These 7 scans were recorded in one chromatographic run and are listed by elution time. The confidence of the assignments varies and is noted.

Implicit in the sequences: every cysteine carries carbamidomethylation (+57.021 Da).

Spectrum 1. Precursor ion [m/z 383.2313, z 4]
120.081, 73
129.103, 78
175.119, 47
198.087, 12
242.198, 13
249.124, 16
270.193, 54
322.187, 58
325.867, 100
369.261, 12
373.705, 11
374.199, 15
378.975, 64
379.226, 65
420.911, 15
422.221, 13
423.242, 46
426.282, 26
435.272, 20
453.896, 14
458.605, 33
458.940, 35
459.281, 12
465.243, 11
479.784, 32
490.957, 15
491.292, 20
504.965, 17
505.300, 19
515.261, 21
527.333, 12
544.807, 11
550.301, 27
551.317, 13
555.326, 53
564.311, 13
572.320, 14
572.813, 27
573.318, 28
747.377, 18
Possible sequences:
- RLVGEIVRRFER - confident
Matched peaks:
* 120.081 = F immonium
* 175.119 = y1
* 242.198 = a2
* 270.193 = b2
* 325.867 = y7+++
* 369.261 = b3
* 373.705 = y5-NH3++
* 378.975 = precursor-NH3++++
* 379.226 = precursor-NH3++++ iso1
* 420.911 = y10+++
* 423.242 = y6-NH3++
* 426.282 = b4
* 458.605 = y11+++
* 458.940 = y11+++ iso1
* 479.784 = y7-NH3++
* 527.333 = a5
* 555.326 = b5
* 572.320 = y9-H2O++
* 572.813 = y9-NH3++
* 573.318 = y9-NH3++ iso1

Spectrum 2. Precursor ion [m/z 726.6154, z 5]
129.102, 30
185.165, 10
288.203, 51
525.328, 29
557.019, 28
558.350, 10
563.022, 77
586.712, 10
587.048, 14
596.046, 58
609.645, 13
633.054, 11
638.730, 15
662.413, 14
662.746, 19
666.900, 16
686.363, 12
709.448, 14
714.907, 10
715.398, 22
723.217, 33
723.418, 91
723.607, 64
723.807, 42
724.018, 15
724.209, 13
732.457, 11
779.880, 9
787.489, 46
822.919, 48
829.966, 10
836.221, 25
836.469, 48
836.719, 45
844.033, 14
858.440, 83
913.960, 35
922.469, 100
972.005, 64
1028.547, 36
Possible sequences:
- RFERKGFKLVALKLVQASEELLREHYAELR - possible
Matched peaks:
* 288.203 = y2
* 525.328 = b13+++
* 563.022 = b14+++
* 596.046 = b15+++
* 638.730 = b16+++
* 662.413 = b17+++
* 662.746 = b17+++ iso1
* 666.900 = b11++
* 787.489 = b13++
* 822.919 = y13++
* 844.033 = b14++
* 858.440 = y14++
* 913.960 = y15-NH3++
* 922.469 = y15++
* 972.005 = y16++
* 1028.547 = y17++

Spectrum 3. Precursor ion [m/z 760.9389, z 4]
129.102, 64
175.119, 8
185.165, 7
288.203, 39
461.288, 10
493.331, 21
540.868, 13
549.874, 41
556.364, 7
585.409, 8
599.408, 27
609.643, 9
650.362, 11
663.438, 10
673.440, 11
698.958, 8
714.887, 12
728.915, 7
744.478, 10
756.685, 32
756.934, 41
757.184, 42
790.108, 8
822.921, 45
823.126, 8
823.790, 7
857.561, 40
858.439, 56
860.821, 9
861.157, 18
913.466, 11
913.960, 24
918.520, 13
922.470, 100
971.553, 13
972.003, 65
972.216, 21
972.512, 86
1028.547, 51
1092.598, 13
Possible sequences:
- KGFKLVALKLVQASEELLREHYAELR - confident
Matched peaks:
* 175.119 = y1
* 288.203 = y2
* 461.288 = b4
* 493.331 = b9++
* 540.868 = b10-H2O++
* 549.874 = b10++
* 556.364 = b5-H2O
* 599.408 = b11++
* 650.362 = y10++
* 663.438 = b12++
* 673.440 = b6
* 698.958 = b13++
* 714.887 = y11++
* 728.915 = y25++++
* 744.478 = b7
* 756.685 = precursor-NH3++++
* 756.934 = precursor-NH3++++ iso1
* 757.184 = precursor-NH3++++ iso2
* 790.108 = y20+++
* 822.921 = y13++
* 823.126 = y21+++
* 857.561 = b8
* 858.439 = y14++
* 860.821 = y22+++
* 861.157 = y22+++ iso1
* 913.466 = y15-H2O++
* 913.960 = y15-NH3++
* 918.520 = b24+++
* 922.470 = y15++
* 971.553 = y25+++
* 972.003 = y16++
* 972.512 = y16++ iso1
* 1028.547 = y17++
* 1092.598 = y18++

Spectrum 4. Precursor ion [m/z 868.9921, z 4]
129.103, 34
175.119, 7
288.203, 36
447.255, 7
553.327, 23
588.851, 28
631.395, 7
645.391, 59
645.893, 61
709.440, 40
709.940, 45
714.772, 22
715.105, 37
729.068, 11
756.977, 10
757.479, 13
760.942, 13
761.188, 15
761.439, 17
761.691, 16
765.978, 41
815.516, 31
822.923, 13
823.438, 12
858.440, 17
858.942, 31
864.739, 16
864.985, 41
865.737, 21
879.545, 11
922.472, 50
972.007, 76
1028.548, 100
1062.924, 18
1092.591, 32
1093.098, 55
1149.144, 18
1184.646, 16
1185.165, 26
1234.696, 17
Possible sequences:
- FERKGFKLVALKLVQASEELLREHYAELR - probable
Matched peaks:
* 175.119 = y1
* 288.203 = y2
* 447.255 = b7++
* 553.327 = b9++
* 588.851 = b10++
* 645.391 = b11++
* 645.893 = b11++ iso1
* 709.440 = b12++
* 709.940 = b12++ iso1
* 756.977 = b13-H2O++
* 757.479 = b13-H2O++ iso1
* 760.942 = y26++++
* 761.188 = y26++++ iso1
* 761.439 = y26++++ iso2
* 761.691 = y26++++ iso3
* 765.978 = b13++
* 815.516 = b14++
* 822.923 = y13++
* 858.440 = y14++
* 858.942 = y14++ iso1
* 864.739 = precursor-NH3++++
* 864.985 = precursor-NH3++++ iso1
* 879.545 = b15++
* 922.472 = y15++
* 972.007 = y16++
* 1028.548 = y17++
* 1092.591 = y18++
* 1093.098 = y18++ iso1
* 1149.144 = y19++
* 1184.646 = y20++

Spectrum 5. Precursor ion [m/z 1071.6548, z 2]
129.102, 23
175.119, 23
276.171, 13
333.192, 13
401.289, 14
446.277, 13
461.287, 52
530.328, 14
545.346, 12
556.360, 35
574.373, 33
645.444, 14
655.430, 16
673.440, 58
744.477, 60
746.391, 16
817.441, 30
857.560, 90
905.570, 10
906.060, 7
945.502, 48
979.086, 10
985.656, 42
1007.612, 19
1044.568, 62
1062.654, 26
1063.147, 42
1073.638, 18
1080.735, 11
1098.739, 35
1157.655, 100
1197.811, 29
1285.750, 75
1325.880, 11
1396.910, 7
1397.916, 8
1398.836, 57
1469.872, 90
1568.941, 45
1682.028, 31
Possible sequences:
- KGFKLVALKLVQASEELLR - confident
Matched peaks:
* 175.119 = y1
* 276.171 = internal FK
* 333.192 = b3
* 401.289 = y3
* 446.277 = internal GFKL
* 461.287 = b4
* 530.328 = y4
* 556.360 = b5-H2O
* 574.373 = b5
* 645.444 = a6
* 655.430 = b6-H2O
* 673.440 = b6
* 744.477 = b7
* 817.441 = y7
* 857.560 = b8
* 905.570 = y16++
* 945.502 = y8
* 979.086 = y17++
* 985.656 = b9
* 1007.612 = y18++
* 1044.568 = y9
* 1062.654 = precursor-H2O++
* 1063.147 = precursor-NH3++
* 1080.735 = b10-H2O
* 1098.739 = b10
* 1157.655 = y10
* 1197.811 = b11
* 1285.750 = y11
* 1325.880 = b12
* 1396.910 = b13
* 1397.916 = b13 iso1
* 1398.836 = y12
* 1469.872 = y13
* 1568.941 = y14
* 1682.028 = y15

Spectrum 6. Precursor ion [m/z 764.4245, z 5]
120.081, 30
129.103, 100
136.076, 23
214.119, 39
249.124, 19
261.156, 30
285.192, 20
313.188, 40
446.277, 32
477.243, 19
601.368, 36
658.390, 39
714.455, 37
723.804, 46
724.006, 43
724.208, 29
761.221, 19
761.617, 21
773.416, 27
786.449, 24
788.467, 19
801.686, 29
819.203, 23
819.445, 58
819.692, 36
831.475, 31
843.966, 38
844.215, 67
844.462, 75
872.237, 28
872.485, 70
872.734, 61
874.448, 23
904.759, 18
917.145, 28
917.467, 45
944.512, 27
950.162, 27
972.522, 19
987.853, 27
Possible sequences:
- GFKLVALKLVQASEELLREHYAELRERPFYGR - possible
Matched peaks:
* 120.081 = F immonium
* 136.076 = Y immonium
* 446.277 = b4
* 874.448 = y21+++
* 950.162 = y23+++
* 987.853 = y24+++

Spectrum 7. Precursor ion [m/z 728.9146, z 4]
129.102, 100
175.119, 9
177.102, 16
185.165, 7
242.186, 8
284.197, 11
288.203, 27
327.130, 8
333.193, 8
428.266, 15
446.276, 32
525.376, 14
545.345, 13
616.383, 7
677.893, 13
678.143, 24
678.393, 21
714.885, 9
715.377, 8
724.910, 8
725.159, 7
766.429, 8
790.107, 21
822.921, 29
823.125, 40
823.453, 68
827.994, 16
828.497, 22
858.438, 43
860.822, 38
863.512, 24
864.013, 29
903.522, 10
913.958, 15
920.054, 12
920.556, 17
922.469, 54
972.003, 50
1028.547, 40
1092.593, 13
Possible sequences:
- GFKLVALKLVQASEELLREHYAELR - confident
Matched peaks:
* 175.119 = y1
* 177.102 = a2
* 242.186 = internal KL
* 284.197 = internal LVA
* 288.203 = y2
* 333.193 = b3
* 428.266 = b4-H2O
* 446.276 = b4
* 545.345 = b5
* 616.383 = b6
* 677.893 = y23++++
* 678.143 = y23++++ iso1
* 678.393 = y23++++ iso2
* 714.885 = y11++
* 766.429 = y19+++
* 790.107 = y20+++
* 822.921 = y13++
* 823.125 = y21+++
* 823.453 = y21+++ iso1
* 858.438 = y14++
* 860.822 = y22+++
* 864.013 = b16++
* 903.522 = y23+++
* 913.958 = y15-NH3++
* 920.556 = b17++
* 922.469 = y15++
* 972.003 = y16++
* 1028.547 = y17++
* 1092.593 = y18++

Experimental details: Source organism: Homo sapiens. Digestion enzyme: trypsin. MS/MS fragmentation: HCD.